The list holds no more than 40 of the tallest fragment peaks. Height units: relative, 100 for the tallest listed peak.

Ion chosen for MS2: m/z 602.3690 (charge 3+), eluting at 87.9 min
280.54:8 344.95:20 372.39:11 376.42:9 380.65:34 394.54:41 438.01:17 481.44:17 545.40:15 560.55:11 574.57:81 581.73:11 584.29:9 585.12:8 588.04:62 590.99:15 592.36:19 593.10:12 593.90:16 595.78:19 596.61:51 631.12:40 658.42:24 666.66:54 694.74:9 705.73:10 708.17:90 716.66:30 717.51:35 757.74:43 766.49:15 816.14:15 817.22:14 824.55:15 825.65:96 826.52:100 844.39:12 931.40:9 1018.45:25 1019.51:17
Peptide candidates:
1. (+229.16)-K(+229.16)TVSSGELATVVR - 0.99
Modifications: a TMT 6/10/11-plex tag on the N-terminus and a TMT 6/10/11-plex tag on K1 | Elemental formula: C73[13C]8H143N19[15N]2O24 | Theoretical neutral mass: 1804.0824 Da | Precursor error: +1.5 ppm | Share of listed intensity explained: 41% | Cleavages seen: 9 of 12 | Source protein: Semaphorin-4C (SEMA4C, Q9C0C4) | Protein's organism: Homo sapiens
Identified fragments: 545.40 = y5 | 658.42 = y6 | 844.39 = y8 | 931.40 = y9 | 344.95 = b2++ | 438.01 = b4++ | 481.44 = b5++ | 574.57 = b7++ | 631.12 = b8++ | 666.66 = b9++ | 716.66 = b10++ | 766.49 = b11++ | 816.14 = b12++ | 394.54 = y7++ or b3++ | 1018.45 = y10 or b6 | 596.61 = parent-H2O+++

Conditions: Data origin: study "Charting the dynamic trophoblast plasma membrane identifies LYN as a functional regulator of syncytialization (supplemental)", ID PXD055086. Organism of origin: Homo sapiens. Proximity-labelled cells lysed, methanol-precipitated, reduced/alkylated, biotinylated proteins enriched on streptavidin agarose, on-bead trypsin digestion, TMT10plex labelling, pooled, desalted; LC-MS/MS on Orbitrap Fusion Lumos. Sample details: extract: streptavidin enrichment of proximity-biotinylated plasma membrane proteins. Digested with trypsin. MS/MS on Orbitrap Fusion Lumos, fragmentation by CID. Low-resolution MS/MS; allow 0.5 m/z on fragment masses.